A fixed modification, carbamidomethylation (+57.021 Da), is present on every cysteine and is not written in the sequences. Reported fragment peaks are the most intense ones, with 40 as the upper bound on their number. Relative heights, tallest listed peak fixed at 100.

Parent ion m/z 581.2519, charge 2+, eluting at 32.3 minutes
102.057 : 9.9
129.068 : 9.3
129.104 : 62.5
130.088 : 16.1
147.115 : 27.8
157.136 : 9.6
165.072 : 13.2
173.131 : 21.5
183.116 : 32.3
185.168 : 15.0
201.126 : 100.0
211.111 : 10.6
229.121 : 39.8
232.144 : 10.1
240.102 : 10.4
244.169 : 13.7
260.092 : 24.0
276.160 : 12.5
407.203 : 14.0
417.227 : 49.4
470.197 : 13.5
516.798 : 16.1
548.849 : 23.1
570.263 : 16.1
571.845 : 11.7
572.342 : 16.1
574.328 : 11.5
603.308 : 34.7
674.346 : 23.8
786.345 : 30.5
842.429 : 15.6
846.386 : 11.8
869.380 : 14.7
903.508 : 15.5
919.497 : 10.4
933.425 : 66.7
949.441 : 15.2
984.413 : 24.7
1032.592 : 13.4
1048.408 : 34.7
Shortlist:
#1 IDM(ox)SEYMEK (prob. 99%)
Calculated monoisotopic mass: 1160.4730 Da; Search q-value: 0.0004; Order not shown by the fragments: S4-E5
Interpreted peaks: imm E at 102.06, y1-H2O at 129.10, y1-NH3 at 130.09, y1 at 147.12, a2 at 201.13, b2-H2O at 211.11, b2 at 229.12, y2 at 276.16, y3 at 407.20, y4 at 570.26, y6 at 786.35, y7-CH4SO at 869.38, y8-CH4SO at 984.41, y8 at 1048.41
Another precursor seems to contribute: EVSGDAWGQGR (2+), giving y2 at 232.14, y4 at 417.23, y5 at 603.31, y6 at 674.35, y9 at 933.43

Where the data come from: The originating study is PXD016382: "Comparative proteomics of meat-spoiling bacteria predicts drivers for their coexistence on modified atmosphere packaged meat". The sample: material: bacterial cells; medium: meat simulation medium; time: exponential growth phase. The protease used was trypsin. These are HCD spectra acquired on Q Exactive HF-X.